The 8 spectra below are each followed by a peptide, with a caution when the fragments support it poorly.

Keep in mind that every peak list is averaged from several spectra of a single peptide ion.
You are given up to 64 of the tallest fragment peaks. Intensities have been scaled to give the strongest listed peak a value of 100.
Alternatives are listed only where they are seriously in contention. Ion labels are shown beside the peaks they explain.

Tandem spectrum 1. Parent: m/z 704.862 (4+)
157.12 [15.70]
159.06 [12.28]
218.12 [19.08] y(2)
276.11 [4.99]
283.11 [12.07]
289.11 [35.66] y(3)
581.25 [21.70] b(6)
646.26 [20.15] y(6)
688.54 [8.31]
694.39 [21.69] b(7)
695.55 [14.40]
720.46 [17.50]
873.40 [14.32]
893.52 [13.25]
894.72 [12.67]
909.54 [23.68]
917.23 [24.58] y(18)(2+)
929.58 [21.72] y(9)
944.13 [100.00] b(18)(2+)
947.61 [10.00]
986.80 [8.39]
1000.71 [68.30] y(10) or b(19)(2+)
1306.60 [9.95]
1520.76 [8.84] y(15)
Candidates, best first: {"AASHITLEC[+57.0215]ALQ[+0.9840]THPNAALIGEEVAAK": "low, 45%", "AASHITLEC[+57.0215]ALQTHPN[+0.9840]AALIGEEVAAK": "low, 45%"}
Positional isomers that this scan does not fully resolve.

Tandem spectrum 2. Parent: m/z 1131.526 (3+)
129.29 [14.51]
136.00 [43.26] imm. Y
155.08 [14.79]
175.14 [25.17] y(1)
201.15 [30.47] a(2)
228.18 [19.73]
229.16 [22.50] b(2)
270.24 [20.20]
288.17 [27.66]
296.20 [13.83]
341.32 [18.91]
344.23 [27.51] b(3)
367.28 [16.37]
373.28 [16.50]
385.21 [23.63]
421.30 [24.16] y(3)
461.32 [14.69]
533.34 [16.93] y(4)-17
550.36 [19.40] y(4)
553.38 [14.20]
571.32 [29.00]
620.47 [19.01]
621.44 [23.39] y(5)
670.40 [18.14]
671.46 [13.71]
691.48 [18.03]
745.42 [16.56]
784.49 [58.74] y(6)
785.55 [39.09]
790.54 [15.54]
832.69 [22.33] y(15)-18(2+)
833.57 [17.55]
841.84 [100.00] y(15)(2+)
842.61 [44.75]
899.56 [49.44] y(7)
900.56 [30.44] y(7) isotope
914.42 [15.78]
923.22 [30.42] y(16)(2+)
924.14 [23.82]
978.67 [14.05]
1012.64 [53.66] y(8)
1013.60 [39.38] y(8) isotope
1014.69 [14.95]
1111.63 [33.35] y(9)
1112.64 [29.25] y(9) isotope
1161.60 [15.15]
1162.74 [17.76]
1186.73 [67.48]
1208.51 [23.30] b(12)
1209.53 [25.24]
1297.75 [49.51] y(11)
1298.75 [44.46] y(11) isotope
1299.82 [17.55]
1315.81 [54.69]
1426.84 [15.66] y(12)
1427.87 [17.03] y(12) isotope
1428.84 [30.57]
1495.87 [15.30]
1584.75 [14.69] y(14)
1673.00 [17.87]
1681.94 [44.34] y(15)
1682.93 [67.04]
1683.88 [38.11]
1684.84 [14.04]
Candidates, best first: {"DLDYGGGDVC[+57.0215]GVLVQYPGTEGEVLDYAEFVR": "very high, 99%"}
Chemical formula: C150H222N36O52S; Intensity explained: 50%

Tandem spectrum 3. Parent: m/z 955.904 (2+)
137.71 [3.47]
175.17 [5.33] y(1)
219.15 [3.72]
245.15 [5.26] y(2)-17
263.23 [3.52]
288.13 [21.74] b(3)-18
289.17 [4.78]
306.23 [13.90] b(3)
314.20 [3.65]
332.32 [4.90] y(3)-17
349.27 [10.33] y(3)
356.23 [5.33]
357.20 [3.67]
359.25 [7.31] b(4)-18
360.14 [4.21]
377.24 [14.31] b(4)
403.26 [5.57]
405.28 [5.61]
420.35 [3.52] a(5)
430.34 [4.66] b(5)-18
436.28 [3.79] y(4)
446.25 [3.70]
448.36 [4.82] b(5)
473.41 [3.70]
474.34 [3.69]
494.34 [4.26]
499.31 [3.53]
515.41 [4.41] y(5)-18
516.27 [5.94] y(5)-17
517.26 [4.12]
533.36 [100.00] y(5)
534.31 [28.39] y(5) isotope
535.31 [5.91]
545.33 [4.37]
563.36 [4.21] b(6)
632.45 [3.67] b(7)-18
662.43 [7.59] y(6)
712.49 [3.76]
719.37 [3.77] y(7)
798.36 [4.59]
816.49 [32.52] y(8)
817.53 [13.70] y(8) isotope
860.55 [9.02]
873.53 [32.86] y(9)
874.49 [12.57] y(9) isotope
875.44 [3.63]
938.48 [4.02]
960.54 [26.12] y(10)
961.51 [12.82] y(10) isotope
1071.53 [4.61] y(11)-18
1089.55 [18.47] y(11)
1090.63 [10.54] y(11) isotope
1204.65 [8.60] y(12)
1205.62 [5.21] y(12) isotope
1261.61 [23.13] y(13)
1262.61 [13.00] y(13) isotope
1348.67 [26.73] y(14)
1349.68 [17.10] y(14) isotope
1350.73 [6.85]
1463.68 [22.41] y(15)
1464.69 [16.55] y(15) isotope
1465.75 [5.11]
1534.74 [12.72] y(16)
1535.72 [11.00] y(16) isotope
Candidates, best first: {"ASFAADSGDESGPGEPSSSR": "very high, 99%"}
Chemical formula: C76H115N23O35; Intensity explained: 84%

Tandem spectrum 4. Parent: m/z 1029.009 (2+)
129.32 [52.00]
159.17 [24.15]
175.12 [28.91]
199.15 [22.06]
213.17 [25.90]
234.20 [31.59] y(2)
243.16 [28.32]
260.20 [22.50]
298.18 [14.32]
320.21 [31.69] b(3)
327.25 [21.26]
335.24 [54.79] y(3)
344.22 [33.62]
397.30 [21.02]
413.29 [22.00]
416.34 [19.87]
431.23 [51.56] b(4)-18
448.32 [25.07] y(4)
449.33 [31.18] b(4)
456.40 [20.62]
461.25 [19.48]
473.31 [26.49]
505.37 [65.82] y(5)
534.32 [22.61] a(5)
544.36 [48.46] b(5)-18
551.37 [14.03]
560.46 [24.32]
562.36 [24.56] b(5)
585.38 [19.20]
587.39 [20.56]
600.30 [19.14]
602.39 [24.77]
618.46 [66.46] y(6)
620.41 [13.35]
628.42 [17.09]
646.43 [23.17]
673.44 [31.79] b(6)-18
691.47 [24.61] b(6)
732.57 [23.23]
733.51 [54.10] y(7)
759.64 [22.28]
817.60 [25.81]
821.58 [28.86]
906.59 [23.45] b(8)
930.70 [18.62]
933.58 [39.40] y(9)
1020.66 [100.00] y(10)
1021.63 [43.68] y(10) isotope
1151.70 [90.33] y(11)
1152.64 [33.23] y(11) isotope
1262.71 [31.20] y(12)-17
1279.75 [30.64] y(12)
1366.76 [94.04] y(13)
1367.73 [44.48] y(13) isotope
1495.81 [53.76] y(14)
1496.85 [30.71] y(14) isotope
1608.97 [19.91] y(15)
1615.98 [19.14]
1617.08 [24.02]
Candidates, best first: {"AFTELESQMSLSDLGLTSK": "very high, 99%"}
Chemical formula: C88H145N21O33S; Intensity explained: 62%

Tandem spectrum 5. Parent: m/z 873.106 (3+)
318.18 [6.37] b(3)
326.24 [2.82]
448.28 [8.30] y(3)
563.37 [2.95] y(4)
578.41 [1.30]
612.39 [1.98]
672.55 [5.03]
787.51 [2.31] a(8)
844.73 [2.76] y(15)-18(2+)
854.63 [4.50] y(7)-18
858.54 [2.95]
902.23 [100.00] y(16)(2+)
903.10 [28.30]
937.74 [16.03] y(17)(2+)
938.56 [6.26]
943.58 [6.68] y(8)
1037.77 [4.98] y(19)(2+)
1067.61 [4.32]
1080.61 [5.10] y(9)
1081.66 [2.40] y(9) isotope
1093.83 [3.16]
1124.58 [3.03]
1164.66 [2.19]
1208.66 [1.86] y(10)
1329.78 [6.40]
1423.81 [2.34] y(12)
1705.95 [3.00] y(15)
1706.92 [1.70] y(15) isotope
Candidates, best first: {"DDSILSLAPPGQTNQHAPLVDC[+57.0215]IR": "very high, 99%"}
Chemical formula: C111H181N33O38S; Intensity explained: 72%

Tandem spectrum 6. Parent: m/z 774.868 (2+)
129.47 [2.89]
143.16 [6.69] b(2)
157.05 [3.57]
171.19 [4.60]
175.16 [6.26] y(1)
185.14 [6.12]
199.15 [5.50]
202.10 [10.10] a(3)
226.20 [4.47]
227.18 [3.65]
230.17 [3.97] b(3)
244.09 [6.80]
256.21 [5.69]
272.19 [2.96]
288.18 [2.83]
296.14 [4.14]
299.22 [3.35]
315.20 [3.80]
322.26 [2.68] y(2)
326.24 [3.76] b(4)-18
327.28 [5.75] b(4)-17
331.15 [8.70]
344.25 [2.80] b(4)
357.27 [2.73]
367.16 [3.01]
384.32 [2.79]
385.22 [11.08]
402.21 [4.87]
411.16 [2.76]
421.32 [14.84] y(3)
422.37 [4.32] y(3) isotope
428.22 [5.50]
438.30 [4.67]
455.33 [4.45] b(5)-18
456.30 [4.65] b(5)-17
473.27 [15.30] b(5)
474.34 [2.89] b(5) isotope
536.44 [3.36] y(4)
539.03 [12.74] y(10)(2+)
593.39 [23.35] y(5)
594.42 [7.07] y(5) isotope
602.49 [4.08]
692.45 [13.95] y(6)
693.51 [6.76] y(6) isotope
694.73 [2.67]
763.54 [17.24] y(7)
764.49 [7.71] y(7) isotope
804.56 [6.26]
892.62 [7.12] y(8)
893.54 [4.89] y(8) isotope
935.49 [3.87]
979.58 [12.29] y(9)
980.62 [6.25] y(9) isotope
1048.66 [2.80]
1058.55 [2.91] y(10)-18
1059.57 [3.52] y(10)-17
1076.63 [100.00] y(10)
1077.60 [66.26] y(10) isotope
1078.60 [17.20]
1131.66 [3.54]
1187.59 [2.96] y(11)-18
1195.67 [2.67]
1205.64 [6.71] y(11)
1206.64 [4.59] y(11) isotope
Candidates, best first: {"AASNEPSEAVGDVFR": "very high, 99%"}
Chemical formula: C65H101N19O25; Intensity explained: 73%

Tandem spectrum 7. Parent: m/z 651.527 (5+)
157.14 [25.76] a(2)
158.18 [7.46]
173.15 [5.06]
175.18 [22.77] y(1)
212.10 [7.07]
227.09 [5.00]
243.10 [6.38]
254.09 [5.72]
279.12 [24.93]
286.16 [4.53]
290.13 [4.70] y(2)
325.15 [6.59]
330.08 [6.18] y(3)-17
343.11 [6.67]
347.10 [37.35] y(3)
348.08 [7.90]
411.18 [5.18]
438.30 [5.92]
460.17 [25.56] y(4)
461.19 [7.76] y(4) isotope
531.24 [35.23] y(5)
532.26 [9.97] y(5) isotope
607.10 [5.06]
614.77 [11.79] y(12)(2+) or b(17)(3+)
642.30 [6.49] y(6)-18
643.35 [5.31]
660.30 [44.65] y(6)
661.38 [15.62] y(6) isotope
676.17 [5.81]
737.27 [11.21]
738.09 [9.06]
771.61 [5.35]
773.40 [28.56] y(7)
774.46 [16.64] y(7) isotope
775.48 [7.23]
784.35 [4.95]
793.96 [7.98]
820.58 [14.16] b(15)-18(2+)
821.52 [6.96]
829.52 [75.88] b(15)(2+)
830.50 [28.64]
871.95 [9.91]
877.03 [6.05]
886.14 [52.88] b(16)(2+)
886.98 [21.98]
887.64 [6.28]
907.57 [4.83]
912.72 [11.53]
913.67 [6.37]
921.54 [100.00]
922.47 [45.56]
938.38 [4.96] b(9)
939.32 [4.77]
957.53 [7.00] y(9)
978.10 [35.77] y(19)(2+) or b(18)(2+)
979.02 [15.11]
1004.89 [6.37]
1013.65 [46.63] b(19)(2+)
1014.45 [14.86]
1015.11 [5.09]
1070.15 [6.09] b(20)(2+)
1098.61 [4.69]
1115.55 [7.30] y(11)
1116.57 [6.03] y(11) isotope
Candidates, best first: {"AIGDTHIDDHHSNEDIALAIGTALLEALGDR": "very high, 99%"}
Chemical formula: C138H221N41O50; Intensity explained: 55%

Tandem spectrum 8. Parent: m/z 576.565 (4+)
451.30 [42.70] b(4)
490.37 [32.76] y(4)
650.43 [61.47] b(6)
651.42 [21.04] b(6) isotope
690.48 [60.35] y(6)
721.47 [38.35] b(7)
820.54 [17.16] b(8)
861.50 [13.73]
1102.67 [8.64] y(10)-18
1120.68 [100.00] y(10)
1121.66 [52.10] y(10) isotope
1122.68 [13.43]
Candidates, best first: {"AHEIQAAVLLHPSFVTVDDIK": "high, 90%"}
Chemical formula: C105H167N27O31; Intensity explained: 94%

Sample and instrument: Organism: Zea mays. The experiment used HCD for fragmentation. Fragment tolerance: 0.5 m/z.